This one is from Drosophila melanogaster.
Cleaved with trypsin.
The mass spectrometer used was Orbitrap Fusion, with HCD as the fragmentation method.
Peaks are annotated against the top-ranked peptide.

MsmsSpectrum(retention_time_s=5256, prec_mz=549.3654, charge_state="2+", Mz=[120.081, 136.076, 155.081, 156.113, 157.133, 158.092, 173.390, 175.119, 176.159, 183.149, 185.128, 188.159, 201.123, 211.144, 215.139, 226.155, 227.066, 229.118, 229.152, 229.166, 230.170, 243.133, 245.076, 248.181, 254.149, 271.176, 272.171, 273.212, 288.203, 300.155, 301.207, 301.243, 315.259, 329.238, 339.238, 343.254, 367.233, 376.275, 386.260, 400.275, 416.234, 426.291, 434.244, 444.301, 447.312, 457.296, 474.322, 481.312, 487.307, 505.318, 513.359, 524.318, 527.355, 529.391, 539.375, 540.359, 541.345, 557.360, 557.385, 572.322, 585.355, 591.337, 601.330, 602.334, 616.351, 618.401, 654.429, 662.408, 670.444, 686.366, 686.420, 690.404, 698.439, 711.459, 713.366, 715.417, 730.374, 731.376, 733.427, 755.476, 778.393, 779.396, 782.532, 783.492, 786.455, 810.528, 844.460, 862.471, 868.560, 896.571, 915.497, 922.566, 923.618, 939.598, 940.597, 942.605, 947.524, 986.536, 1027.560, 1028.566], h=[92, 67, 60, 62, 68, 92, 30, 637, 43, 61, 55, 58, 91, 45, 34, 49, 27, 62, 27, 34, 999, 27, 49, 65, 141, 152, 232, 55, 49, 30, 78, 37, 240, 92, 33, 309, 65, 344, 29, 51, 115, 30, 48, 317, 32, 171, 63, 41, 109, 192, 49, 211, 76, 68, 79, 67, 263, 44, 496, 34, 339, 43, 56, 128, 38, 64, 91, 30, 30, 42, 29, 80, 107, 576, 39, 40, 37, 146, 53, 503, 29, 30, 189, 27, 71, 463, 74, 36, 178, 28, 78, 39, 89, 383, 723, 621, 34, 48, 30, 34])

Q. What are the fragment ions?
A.
  175.119 y1
  288.203 y2
  541.345 y5
  271.176 y5 2+
  755.476 y7
  343.254 b1
  444.301 b2
  557.385 b3
  711.459 b5
  810.528 b6
  923.618 b7
  158.092 y1-NH3
  524.318 y5-NH3
  426.291 b2-H2O
  539.375 b3-H2O
  315.259 a1
  529.391 a3
  782.532 a6
  540.359 precursor-H2O 2+
  254.149 internal PGV
  367.233 internal LPGV
  230.170 cleaved tag

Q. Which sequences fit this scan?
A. (+229.16)-ITLPGVLR
Est. probability: 0.99
Next best: nothing close

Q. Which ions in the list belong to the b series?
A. b1, b2, b3, b5, b6 and b7.

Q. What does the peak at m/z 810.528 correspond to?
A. m/z: 810.528 | Ion: b6 | Description: the first 6 residues (ITLPGV), charge 1+